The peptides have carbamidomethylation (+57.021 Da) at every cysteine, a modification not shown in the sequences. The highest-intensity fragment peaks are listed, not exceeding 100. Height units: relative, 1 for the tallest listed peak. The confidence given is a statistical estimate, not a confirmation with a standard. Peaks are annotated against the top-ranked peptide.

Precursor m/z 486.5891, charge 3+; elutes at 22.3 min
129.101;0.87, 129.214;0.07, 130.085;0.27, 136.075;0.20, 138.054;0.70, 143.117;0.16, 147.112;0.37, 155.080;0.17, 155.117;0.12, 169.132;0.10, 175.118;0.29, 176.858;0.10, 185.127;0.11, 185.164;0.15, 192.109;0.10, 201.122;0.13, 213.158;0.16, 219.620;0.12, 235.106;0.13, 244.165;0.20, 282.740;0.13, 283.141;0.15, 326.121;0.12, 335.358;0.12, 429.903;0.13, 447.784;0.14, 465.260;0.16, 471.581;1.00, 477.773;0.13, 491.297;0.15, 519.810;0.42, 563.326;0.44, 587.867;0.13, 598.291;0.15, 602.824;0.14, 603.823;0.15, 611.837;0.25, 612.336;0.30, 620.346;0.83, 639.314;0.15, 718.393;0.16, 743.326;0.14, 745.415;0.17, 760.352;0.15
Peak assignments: 155.08 (b2-CH4SO), 175.12 (y1), 447.78 (y7²⁺), 465.26 (parent-CH4SO³⁺), 491.30 (y8²⁺), 519.81 (y9²⁺), 563.33 (y10²⁺), 611.84 (y11-NH3²⁺), 612.34 (y11-NH3²⁺ isotope), 620.35 (y11²⁺)
Match: AM(ox)NSGSHLTVLRR
Estimated confidence: 99%
Alternative assignments: none close
Molecular formula: C59H104N22O19S
Backbone bonds with an ion: 6 of 12
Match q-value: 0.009
Protein match: tRNA pseudouridine synthase B (truB, Q9RB36)
Species: Flavobacterium johnsoniae
Order taken from the database: A1-M2, H7-R12

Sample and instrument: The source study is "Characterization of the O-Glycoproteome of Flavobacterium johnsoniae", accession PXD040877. The sample comes from Flavobacterium johnsoniae UW101. Conditions of this sample: strain: UW101; material: soluble fraction; extract: SDS-PAGE gel bands, trypsin digest. Protease: trypsin. Instrument = Orbitrap Fusion Lumos.